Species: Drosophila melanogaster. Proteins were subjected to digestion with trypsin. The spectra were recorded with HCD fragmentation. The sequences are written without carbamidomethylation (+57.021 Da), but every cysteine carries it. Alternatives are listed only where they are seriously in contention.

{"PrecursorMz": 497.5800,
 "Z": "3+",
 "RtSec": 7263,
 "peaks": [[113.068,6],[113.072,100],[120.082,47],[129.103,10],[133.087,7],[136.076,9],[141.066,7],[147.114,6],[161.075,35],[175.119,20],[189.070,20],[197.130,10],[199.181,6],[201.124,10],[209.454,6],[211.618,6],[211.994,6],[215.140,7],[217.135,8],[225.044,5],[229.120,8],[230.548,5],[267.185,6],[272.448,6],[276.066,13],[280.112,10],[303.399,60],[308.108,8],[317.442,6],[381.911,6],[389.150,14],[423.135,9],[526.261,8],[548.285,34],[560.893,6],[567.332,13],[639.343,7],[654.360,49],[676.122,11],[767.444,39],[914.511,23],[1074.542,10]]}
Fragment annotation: 147.114 [y1 +K], 567.332 [y4 +TYR], 654.360 [y5 +S], 767.444 [y6 +L], 914.511 [y7 +F], 1074.542 [y8 +C], 189.070 [b2 +GM], 129.103 [y1-H2O], 161.075 [a2], 389.150 [internal LDC], 423.135 [internal DCF], 120.082 [imm F], 136.076 [imm Y]
Rank 1: GMLDCFLSTYRK
Posterior probability: 0.99
Modified residues: only the fixed ones
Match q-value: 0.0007
Order taken from the database: G1-M2, L3-D4, T9-R11